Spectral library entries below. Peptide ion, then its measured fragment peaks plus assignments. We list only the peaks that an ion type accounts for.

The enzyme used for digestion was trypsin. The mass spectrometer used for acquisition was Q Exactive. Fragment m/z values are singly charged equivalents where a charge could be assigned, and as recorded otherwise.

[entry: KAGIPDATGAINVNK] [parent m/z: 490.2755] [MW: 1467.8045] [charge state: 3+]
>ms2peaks
[120.081,61] "b3-H2O++"
[129.102,100] "y1-H2O"
[130.086,28] "y1-NH3"
[147.112,28] "y1"
[183.113,8] "b2-NH3"
[244.129,8] "y2-NH3"
[261.155,47] "y2"
[342.250,14] "a4"
[360.221,14] "y3"
[370.241,55] "b4"
[474.263,31] "y4"
[582.323,33] "b6"
[587.346,18] "y5"
[653.360,21] "b7"
[715.405,20] "y7"
$$$$
Confidence: 0.99

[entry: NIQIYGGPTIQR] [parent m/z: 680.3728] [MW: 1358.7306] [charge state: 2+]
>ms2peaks
[101.071,31] "imm(Q)"
[112.087,2] "imm(R-NH3)"
[136.075,55] "imm(Y)"
[171.112,3] "int. PT-CO"
[175.118,18] "y1"
[181.096,3] "int. PT-H2O"
[187.143,19] "int. TI-CO"
[197.127,9] "int. TI-H2O"
[199.106,7] "int. PT"
[200.138,91] "a2"
[211.106,3] "b2-NH3"
[212.102,2] "int. GGP"
[214.154,19] "int. IQ-CO"
[215.139,7] "int. TI"
[221.090,2] "int. YG"
[228.133,39] "b2"
[242.149,20] "int. IQ"
[278.111,9] "int. YGG"
[303.176,8] "y2"
[313.150,4] "int. GGPT"
[338.179,7] "b3-H2O"
[339.166,7] "b3-NH3"
[356.191,60] "b3"
[416.256,3] "y3"
[469.275,7] "b4"
[614.357,13] "y5"
[671.380,19] "y6"
[728.400,72] "y7"
[874.435,3] "y8-NH3"
[891.462,100] "y8"
[1004.546,44] "y9"
[1114.593,18] "y10-H2O"
[1132.606,24] "y10"
$$$$
Confidence: 0.99

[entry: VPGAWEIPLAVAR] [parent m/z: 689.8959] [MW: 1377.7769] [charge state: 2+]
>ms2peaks
[127.086,4] "int. PG-CO"
[155.081,30] "int. PG"
[157.133,5] "int. LA-CO"
[158.091,1] "y1-NH3"
[159.091,12] "imm(W)"
[169.133,18] "a2"
[171.113,2] "int. AV"
[175.119,12] "y1"
[183.148,3] "int. IP-CO"
[185.127,2] "int. LA"
[197.128,8] "b2"
[211.144,2] "int. IP"
[226.118,47] "int. PGA"
[246.153,3] "y2"
[254.149,11] "b3"
[258.121,4] "int. AW"
[282.181,6] "int. PLA"
[297.191,14] "a4"
[315.144,1] "int. GAW"
[316.127,5] "int. WE"
[325.186,7] "b4"
[381.250,2] "int. PLAV"
[387.164,3] "int. AWE"
[412.195,12] "int. PGAW"
[416.262,1] "y4"
[444.186,3] "int. GAWE"
[483.268,4] "a5"
[511.264,2] "b5"
[541.238,23] "int. PGAWE"
[626.396,100] "y6"
[654.321,10] "int. PGAWEI"
[739.479,34] "y7"
[868.521,45] "y8"
[1054.601,39] "y9"
[1125.634,7] "y10"
[1182.663,21] "y11"
[1279.721,25] "y12"
$$$$
Confidence: 0.99

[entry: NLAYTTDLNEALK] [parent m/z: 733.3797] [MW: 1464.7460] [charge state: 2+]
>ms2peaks
[129.102,18] "y1-H2O"
[130.086,9] "y1-NH3"
[136.075,38] "imm(Y)"
[147.112,19] "y1"
[185.128,4] "int. LA"
[200.138,100] "a2"
[201.122,5] "int. DL-CO"
[207.112,7] "int. AY-CO"
[211.107,23] "b2-NH3"
[228.133,100] "b2"
[229.117,3] "int. DL"
[235.105,4] "int. AY"
[237.123,3] "int. YT-CO"
[265.118,6] "int. YT"
[281.160,6] "b3-H2O"
[282.143,11] "b3-NH3"
[299.171,51] "b3"
[315.130,6] "int. NEA"
[331.233,8] "y3"
[343.157,2] "int. DLN"
[428.210,3] "int. LNEA"
[460.274,3] "y4"
[472.197,8] "int. DLNE"
[481.190,2] "int. YTTD"
[574.314,3] "y5"
[575.290,3] "y10-H2O++"
[687.397,7] "y6"
[802.417,8] "y7"
[903.470,14] "y8"
[1004.515,28] "y9"
[1167.579,17] "y10"
[1238.616,17] "y11"
$$$$
Confidence: 0.99